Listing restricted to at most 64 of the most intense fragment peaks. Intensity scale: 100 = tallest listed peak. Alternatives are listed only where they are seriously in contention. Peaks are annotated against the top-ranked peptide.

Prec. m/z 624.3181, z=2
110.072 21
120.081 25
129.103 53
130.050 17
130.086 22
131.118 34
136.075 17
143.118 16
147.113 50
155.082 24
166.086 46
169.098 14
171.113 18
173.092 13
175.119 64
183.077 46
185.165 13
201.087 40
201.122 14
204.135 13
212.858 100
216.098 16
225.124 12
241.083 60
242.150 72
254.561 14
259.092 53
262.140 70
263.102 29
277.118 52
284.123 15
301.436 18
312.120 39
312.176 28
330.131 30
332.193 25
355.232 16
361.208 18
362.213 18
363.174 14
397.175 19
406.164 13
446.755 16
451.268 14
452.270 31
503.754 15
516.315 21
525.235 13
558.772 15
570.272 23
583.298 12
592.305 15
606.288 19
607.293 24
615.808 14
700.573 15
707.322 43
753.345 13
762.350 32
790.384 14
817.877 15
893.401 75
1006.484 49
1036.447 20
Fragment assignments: immonium H (110.072) | y1 (175.119) | b2-NH3 (225.124) | b2 (242.150) | y4-NH3++ (277.118) | y2 (312.176) | b3 (355.232) | y7++ (503.754) | y8-H2O++ (558.772) | precursor-NH3++ (615.808) | y5 (707.322) | b6-NH3 (790.384) | y6 (893.401) | y7 (1006.484)
What it could be:
#1 IQIWHEEHR, 0.99
PTMs: none
Chemical formula: C56H82N18O15
Calculated monoisotopic mass: 1246.6207 Da
Share of listed intensity explained: 27%
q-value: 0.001
Taxon: Danio rerio
Measured neutral mass: 1246.622 Da
Stretches of unproven order: I1-Q2, H5-E7

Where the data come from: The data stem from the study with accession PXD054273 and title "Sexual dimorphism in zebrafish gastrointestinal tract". This sample is of Danio rerio origin. Conditions of this sample: material: gastrointestinal tract. Cleavage enzyme: trypsin. The instrument in this experiment was Q Exactive HF; ions were fragmented by HCD.